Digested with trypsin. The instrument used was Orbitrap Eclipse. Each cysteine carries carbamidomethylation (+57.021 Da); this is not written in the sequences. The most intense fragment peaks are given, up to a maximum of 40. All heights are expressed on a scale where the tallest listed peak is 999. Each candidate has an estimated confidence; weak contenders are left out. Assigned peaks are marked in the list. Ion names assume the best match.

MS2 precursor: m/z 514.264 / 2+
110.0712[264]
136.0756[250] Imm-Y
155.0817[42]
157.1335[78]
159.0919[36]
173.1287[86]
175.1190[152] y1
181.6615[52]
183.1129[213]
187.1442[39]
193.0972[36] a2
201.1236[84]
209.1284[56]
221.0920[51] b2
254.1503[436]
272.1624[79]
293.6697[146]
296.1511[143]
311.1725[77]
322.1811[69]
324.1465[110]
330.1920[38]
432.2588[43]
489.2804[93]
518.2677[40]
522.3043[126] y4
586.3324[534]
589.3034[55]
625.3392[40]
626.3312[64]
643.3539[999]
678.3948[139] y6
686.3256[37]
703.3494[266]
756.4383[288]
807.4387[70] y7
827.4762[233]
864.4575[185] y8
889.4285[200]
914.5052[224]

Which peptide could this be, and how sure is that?
YGEGVYALR
Posterior probability: 99%
Probably mixed in: LSALGPGGLSR (2+, m/z 514.30): b2 201.1236 | b3 272.1624 | y4 432.2588 | y5 489.2804 | y6 586.3324 | y7 643.3539 | y8 756.4383 | y9 827.4762 | y10 914.5052